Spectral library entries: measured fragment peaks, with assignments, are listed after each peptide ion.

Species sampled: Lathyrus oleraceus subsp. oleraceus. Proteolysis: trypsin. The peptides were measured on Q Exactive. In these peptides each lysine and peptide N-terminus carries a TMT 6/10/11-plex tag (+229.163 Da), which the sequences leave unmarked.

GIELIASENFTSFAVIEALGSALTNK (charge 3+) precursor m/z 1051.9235
<pre>
120.081:39.7 (imm(F))
136.076:5.1
159.092:3.7
171.076:3.2
171.113:3.6 (int AV)
185.165:3.2 (int VI-28)
211.145:3.2
213.160:4.4 (int VI)
217.086:7.0
219.113:3.6 (int FA)
226.083:2.9 (int EN-18)
230.170:63.4 (whole tag)
233.128:3.6
235.107:4.0 (int SF)
243.134:5.7 (int IE)
244.092:5.7 (int EN)
248.180:2.9
252.134:3.4
253.248:56.2
254.149:4.4
255.254:47.9
257.262:29.8
259.268:23.0
261.124:3.1
287.192:3.4 (b1)
300.135:3.4
313.244:3.0
314.170:3.1 (int IEA)
318.145:5.4
318.181:3.5 (int FAV)
323.208:9.1
326.187:2.8
331.124:8.1 (int SEN)
338.808:2.9
345.156:4.8
351.202:5.0
354.130:2.6
358.229:4.7
372.281:3.5 (a2)
376.275:27.2 (y1)
391.163:3.1 (int ENF)
400.275:5.7 (b2)
402.162:6.8 (int ASEN)
413.765:11.4
448.276:4.6
463.307:2.9
467.240:5.6
473.292:3.0 (y2-17)
490.319:34.6 (y2)
500.305:4.0
512.798:20.6
523.229:5.8
528.434:2.9
529.319:35.3 (b3)
530.277:10.3
540.933:3.1
549.233:4.0
573.356:4.0 (y3-18)
577.349:3.8
591.366:42.3 (y3)
604.872:3.0
614.405:2.9 (a4)
629.345:20.0
642.402:49.6 (b4)
662.055:3.0
685.365:5.5
704.448:26.7 (y4)
727.491:7.4 (a5)
742.426:19.1
755.487:91.4 (b5)
775.488:12.2 (y5)
813.469:20.7
826.524:63.0 (b6)
862.520:22.4 (y6)
895.542:6.9 (b7-18)
901.534:4.5 (y7-18)
903.149:3.9
913.555:16.4 (b7)
918.548:4.9
919.542:46.3 (y7)
926.555:5.0
947.581:5.1
1014.608:6.2 (y8-18)
1024.592:6.1 (b8-18)
1032.626:6.1 (y8)
1042.597:30.5 (b8)
1066.567:4.4
1156.643:45.6 (b9)
1232.703:5.0 (y10)
1303.714:100.0 (b10)
1341.064:4.6
1345.780:4.7 (y11)
1386.742:11.2 (b11-18)
1404.758:13.8 (b11)
1438.740:14.3
1455.762:11.5
1473.787:14.5 (b12-18)
1678.694:5.4
3070.333:7.8
3135.897:7.3
</pre>
Confidence: confident